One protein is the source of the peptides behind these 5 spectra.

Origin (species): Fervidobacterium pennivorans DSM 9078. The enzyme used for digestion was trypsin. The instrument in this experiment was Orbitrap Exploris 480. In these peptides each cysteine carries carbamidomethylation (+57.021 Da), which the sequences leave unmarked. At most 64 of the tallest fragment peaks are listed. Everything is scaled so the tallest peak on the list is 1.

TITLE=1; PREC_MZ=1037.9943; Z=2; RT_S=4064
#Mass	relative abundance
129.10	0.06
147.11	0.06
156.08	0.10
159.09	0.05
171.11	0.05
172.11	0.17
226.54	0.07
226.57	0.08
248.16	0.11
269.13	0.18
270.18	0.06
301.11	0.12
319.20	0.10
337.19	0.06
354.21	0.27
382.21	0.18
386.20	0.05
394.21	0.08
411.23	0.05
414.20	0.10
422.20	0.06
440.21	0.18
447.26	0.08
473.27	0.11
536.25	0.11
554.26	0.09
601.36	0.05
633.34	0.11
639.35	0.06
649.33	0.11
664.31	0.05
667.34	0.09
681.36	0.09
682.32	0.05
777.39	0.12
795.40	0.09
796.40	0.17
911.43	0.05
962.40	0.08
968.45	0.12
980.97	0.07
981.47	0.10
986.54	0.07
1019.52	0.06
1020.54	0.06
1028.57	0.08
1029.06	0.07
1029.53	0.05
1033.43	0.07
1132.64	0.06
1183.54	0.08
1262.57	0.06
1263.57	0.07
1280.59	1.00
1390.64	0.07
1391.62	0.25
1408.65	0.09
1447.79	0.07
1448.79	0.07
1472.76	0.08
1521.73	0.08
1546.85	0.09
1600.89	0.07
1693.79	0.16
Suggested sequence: GGPGLGDIQPSQGDYWQATK
Posterior probability: 0.99
Runners-up: -
Fragment annotation:
129.10	y1-H2O
147.11	y1
159.09	Imm-W
171.11	internal GL
248.16	y2
269.13	b4
301.11	internal QGD
319.20	y3
354.21	a5
382.21	b5
414.20	internal GDIQ
440.21	internal PGLGD
447.26	y4
536.25	b7-H2O
554.26	b7
633.34	y5
639.35	a8
649.33	b8-H2O
667.34	b8
777.39	b9-H2O
795.40	b9
796.40	y6
911.43	y7
968.45	y8
980.97	y18^2+
981.47	y18^2+ isotope
1183.54	y10
1262.57	b14-NH3
1263.57	y11-NH3
1280.59	y11
1390.64	y12-H2O
1391.62	y12-NH3
1408.65	y12
1521.73	y13
1693.79	y15

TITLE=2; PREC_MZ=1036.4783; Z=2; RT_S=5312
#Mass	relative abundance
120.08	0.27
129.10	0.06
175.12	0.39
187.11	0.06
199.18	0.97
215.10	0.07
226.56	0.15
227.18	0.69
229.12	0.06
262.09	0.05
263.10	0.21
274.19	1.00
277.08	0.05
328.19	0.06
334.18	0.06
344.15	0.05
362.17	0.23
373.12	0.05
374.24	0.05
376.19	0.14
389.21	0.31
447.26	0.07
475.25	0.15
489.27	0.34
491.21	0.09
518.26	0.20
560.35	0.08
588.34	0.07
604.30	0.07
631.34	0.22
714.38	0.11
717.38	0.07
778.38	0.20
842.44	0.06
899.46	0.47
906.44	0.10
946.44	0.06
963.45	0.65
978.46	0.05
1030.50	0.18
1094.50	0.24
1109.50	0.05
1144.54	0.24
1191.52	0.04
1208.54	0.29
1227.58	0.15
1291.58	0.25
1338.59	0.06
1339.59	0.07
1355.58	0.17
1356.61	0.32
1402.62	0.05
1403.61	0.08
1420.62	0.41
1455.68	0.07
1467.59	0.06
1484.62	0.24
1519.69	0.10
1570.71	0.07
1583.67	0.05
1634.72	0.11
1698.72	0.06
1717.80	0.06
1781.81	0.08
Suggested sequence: LIFDVEM(+15.99)NMGQM(+15.99)LEDVR
Posterior probability: 0.99
Runners-up: -
Fragment annotation:
120.08	Imm-F
175.12	y1
187.11	internal DV-CO
199.18	a2
215.10	internal DV
227.18	b2
229.12	internal VE
262.09	internal M(+15.99)N
263.10	internal FD
274.19	y2
277.08	internal EM(+15.99)
344.15	internal DVE
362.17	internal FDV
374.24	b3
389.21	y3
475.25	internal IFDV
489.27	b4
518.26	y4
560.35	a5
588.34	b5
631.34	y5
714.38	y6-CH4SO
717.38	b6
778.38	y6
842.44	y7-CH4SO
899.46	y8-CH4SO
906.44	y7
946.44	y8-NH3
963.45	y8
978.46	b8
1030.50	y9-CH4SO
1094.50	y9
1109.50	b9
1144.54	y10-CH4SO
1191.52	y10-NH3
1208.54	y10
1291.58	y11-CH4SO
1355.58	y11
1420.62	y12-CH4SO
1467.59	y12-NH3
1484.62	y12
1519.69	y13-CH4SO
1634.72	y14-CH4SO
1698.72	y14

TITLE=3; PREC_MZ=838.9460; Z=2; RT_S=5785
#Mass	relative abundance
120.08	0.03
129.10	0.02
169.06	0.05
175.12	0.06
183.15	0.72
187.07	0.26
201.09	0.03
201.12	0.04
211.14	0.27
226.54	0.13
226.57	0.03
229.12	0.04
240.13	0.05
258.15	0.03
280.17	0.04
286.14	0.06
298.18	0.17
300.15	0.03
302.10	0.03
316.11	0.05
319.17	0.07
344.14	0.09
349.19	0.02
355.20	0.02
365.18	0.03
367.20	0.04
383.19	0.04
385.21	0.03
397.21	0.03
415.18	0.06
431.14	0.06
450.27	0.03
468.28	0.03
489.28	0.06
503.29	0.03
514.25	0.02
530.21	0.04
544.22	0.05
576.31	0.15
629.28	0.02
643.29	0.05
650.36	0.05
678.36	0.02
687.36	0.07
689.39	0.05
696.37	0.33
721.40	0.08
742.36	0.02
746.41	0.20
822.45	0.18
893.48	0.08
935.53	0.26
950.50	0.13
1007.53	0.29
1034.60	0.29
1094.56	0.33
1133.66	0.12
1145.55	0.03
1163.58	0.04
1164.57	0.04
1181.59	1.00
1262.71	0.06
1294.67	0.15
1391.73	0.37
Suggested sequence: LDDAEVVITAFGTVAR
Posterior probability: 0.99
Runners-up: -
Fragment annotation:
120.08	Imm-F
175.12	y1
201.12	a2
229.12	b2
240.13	internal GTV-H2O
258.15	internal GTV
300.15	internal AEV
302.10	internal DDA
316.11	internal DAE
344.14	b3
415.18	b4
431.14	internal DDAE
503.29	y5
544.22	b5
643.29	b6
650.36	y6
721.40	y7
742.36	b7
822.45	y8
935.53	y9
1034.60	y10
1133.66	y11
1262.71	y12

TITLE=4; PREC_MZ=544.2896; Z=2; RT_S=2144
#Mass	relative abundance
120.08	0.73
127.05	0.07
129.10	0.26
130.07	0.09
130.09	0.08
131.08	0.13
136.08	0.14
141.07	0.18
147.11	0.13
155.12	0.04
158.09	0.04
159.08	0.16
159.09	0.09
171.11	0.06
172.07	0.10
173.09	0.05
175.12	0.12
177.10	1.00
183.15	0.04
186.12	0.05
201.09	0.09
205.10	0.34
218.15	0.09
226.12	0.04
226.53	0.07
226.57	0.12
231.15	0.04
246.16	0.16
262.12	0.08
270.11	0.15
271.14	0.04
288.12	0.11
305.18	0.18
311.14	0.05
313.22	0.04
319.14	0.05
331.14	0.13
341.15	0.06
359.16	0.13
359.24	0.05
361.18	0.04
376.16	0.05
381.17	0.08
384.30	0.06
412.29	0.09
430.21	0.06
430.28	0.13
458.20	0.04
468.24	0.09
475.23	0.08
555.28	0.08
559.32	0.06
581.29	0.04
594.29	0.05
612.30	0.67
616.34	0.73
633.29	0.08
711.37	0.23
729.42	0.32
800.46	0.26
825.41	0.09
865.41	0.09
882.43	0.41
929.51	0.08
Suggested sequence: GTEAIGEAAIR
Posterior probability: 0.99
Runners-up: -
Fragment annotation:
131.08	a2
141.07	b2-H2O
158.09	y1-NH3
159.08	b2
175.12	y1
270.11	b3-H2O
288.12	b3
341.15	b4-H2O
359.16	b4
359.24	y3
430.28	y4
559.32	y5
616.34	y6
729.42	y7
800.46	y8
929.51	y9

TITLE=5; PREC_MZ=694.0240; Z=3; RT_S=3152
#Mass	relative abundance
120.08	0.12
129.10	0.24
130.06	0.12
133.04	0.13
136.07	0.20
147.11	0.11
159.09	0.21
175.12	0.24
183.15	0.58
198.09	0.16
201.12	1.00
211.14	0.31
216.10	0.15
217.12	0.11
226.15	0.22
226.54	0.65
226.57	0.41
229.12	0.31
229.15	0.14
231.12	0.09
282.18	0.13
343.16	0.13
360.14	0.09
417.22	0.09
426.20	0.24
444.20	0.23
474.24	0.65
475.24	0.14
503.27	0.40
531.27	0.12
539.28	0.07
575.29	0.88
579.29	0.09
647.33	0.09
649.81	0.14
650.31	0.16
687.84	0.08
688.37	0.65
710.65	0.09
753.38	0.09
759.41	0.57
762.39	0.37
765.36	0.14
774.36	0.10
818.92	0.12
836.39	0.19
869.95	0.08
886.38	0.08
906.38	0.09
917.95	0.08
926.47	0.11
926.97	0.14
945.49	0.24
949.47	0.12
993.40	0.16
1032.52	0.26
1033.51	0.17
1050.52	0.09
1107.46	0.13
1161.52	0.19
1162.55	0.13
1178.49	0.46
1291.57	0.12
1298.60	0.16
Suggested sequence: DLNTLPKHESWALTGANGR
Posterior probability: 0.99
Runners-up: -
Fragment annotation:
159.09	Imm-W
175.12	y1
183.15	internal LP-CO
198.09	internal NT-H2O
201.12	a2
211.14	internal LP
216.10	internal NT
226.15	internal PK
229.12	b2
343.16	b3
417.22	y4
426.20	b4-H2O
444.20	b4
474.24	y5
539.28	b5-H2O
575.29	y6
579.29	internal PKHES
649.81	y12^2+
650.31	y12^2+ isotope
687.84	b12-H2O^2+
688.37	y7
753.38	y14-H2O^2+
759.41	y8
762.39	y14^2+
818.92	y15^2+
917.95	y17-NH3^2+
926.47	y17^2+
926.97	y17^2+ isotope
945.49	y9
1032.52	y10
1298.60	y12

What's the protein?
2-oxoacid:ferredoxin oxidoreductase, alpha subunit (Ferpe_0349, H9UAE7).

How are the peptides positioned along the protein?
GTEAIGEAAIR (9-19), GGPGLGDIQPSQGDYWQATK (108-127), DLNTLPKHESWALTGANGR (187-205), LDDAEVVITAFGTVAR (246-261), LIFDVEMNMGQMLEDVR (302-318).

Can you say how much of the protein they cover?
Residue count: 83 covered of 353 total (24%).